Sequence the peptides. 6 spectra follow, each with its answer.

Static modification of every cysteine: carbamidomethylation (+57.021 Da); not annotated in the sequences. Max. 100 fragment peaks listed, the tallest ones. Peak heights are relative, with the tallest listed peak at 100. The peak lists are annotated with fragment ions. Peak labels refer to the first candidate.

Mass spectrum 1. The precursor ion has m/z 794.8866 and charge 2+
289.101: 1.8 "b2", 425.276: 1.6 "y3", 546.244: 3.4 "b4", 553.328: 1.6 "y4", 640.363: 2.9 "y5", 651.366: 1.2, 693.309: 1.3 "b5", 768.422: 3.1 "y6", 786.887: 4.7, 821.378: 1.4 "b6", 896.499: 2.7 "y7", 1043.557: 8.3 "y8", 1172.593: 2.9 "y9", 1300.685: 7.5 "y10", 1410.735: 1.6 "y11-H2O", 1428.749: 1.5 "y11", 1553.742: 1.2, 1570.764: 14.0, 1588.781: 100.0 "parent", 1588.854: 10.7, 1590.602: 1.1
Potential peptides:
1) CQKEFQQSQHLR (confidence 0.99)
Mass error: +0.7 ppm
Cleavages seen: 9 of 11

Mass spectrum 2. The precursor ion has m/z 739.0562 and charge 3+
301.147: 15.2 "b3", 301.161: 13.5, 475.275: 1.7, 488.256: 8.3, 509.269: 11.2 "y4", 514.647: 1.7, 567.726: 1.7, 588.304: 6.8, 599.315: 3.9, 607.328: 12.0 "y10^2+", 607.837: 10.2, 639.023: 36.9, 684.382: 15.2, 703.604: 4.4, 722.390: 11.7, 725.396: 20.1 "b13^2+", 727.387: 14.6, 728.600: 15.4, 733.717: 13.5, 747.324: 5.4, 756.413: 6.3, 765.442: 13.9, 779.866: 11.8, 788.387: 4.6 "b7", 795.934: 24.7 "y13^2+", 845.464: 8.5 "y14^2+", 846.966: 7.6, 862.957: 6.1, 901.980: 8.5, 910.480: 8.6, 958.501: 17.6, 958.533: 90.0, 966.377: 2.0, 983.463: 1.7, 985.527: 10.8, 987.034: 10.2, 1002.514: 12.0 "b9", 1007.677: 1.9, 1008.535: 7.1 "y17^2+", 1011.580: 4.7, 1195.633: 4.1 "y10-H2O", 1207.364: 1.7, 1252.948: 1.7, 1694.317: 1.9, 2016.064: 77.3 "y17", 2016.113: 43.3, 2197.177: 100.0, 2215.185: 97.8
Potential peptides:
1) AQTPQVYTIPPPREQM[Oxidation]SKK (confidence 0.90)
Mass error: +0.0 ppm
Cleavages seen: 8 of 18

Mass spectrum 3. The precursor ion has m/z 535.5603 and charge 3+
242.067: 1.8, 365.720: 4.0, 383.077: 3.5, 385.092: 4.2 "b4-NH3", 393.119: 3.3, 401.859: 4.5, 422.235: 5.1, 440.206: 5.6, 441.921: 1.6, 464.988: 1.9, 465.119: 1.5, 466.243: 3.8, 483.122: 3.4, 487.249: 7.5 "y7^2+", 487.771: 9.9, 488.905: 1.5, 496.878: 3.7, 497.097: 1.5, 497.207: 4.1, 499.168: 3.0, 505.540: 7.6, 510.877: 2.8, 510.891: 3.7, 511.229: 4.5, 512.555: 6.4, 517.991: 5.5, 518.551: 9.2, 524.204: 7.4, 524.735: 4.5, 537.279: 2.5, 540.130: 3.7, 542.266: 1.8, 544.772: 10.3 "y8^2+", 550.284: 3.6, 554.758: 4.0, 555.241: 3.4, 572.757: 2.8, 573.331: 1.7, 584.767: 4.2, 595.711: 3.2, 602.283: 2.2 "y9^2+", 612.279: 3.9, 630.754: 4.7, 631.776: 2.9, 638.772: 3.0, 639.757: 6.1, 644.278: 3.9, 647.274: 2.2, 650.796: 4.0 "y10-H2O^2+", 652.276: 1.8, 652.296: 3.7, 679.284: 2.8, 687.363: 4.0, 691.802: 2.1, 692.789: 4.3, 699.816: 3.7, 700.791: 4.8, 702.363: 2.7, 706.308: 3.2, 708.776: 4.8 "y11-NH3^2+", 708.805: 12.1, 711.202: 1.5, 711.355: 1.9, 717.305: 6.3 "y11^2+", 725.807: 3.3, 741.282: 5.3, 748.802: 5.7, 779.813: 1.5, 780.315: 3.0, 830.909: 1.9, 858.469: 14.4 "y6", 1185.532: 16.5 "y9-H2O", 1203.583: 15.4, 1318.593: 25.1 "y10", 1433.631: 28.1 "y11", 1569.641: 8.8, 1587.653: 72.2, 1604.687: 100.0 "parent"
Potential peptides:
1) GNDDDDDEQRRNR (confidence 0.99)
Mass error: +1.2 ppm
Cleavages seen: 6 of 12

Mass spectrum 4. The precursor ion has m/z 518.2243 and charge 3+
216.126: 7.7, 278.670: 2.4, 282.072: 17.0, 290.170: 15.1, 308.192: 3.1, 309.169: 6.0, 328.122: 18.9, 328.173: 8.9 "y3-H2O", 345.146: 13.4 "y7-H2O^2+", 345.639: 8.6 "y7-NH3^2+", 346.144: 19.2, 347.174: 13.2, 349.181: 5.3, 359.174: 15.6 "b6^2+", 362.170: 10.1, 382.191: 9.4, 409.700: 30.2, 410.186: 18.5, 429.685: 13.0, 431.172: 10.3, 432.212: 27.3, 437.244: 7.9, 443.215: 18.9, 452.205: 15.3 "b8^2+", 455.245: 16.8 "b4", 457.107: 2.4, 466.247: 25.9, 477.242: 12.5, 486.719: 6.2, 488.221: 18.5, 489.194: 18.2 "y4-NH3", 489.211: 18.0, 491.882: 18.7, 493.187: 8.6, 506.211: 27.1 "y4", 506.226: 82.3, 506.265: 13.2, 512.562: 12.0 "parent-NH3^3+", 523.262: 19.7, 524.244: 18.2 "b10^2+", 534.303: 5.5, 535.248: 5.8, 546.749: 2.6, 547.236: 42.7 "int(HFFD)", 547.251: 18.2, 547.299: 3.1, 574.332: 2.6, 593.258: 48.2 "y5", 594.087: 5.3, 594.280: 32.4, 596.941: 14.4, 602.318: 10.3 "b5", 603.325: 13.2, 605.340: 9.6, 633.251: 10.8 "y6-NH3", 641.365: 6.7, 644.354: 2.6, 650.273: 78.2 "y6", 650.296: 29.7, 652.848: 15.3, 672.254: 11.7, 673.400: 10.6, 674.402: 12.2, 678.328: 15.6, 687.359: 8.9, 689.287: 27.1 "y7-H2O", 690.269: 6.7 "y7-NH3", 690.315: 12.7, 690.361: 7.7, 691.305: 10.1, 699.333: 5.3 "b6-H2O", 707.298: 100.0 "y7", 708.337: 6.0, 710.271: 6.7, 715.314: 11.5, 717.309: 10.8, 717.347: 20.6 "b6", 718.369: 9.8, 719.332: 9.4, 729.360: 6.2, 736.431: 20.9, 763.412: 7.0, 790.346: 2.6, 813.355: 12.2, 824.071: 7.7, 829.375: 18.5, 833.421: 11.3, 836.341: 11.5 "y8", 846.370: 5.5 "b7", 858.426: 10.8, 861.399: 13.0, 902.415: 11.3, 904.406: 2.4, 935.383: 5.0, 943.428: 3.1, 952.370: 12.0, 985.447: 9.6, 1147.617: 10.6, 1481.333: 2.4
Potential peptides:
1) GIHFFDEGGSCNGR (confidence 0.90)
Mass error: -0.9 ppm
Cleavages seen: 7 of 13

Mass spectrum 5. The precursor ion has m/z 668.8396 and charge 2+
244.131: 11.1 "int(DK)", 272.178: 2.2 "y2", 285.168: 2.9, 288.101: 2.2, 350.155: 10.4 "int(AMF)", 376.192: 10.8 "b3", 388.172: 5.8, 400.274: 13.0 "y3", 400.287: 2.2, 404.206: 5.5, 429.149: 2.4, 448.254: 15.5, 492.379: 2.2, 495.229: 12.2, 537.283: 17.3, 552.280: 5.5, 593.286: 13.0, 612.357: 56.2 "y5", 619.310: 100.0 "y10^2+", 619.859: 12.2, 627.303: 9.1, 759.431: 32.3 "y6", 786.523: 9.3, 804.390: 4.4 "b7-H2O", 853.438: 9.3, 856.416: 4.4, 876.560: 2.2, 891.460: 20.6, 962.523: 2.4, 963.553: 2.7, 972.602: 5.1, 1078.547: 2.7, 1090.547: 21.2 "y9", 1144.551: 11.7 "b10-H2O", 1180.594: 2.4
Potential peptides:
1) VFEAMFPDKPR (confidence 0.99)
Mass error: +0.1 ppm
Cleavages seen: 7 of 10

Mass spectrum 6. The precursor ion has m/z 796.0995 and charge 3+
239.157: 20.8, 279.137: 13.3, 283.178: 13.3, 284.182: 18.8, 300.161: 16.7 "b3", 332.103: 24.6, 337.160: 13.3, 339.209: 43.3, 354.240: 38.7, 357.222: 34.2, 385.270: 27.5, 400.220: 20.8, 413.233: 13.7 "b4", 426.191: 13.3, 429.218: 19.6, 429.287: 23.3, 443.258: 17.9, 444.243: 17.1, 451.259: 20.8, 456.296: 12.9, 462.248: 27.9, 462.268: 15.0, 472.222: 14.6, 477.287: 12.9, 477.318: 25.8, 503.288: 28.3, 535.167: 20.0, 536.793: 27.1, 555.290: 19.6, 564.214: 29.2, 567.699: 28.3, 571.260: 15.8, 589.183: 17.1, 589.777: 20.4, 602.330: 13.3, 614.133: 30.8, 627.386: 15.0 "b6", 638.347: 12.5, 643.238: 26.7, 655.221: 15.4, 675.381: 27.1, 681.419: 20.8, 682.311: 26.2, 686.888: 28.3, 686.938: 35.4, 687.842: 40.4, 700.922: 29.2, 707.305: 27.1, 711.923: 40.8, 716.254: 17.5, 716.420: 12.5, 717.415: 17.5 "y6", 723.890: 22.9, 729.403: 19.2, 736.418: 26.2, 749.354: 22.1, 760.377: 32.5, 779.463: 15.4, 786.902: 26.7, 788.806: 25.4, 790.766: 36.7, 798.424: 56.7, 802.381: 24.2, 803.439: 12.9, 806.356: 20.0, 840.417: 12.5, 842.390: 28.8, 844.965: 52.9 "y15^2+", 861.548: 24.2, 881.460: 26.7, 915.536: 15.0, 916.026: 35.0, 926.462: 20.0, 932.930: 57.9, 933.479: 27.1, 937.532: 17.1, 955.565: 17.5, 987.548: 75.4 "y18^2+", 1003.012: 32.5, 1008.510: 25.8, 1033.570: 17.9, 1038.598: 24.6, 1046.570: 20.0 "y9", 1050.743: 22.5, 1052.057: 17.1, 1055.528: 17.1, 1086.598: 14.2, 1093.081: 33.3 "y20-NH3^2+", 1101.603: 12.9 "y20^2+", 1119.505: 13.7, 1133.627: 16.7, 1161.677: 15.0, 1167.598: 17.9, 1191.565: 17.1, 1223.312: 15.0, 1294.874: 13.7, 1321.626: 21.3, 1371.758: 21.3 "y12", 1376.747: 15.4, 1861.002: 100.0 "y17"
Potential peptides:
1) AIDILTAM[Oxidation]AVPVELTDRDSLVK (confidence 0.90)
Mass error: -2.4 ppm
Cleavages seen: 9 of 21

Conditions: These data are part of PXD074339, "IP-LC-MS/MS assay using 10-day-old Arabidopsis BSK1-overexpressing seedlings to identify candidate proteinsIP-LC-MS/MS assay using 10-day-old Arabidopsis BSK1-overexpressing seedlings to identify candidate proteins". Species of origin: Arabidopsis thaliana. Conditions of this sample: material: seedlings; time: 10 days; extract: anti-GFP immunoprecipitation. Peptides were generated by digestion with trypsin. These are CID spectra acquired on timsTOF Pro.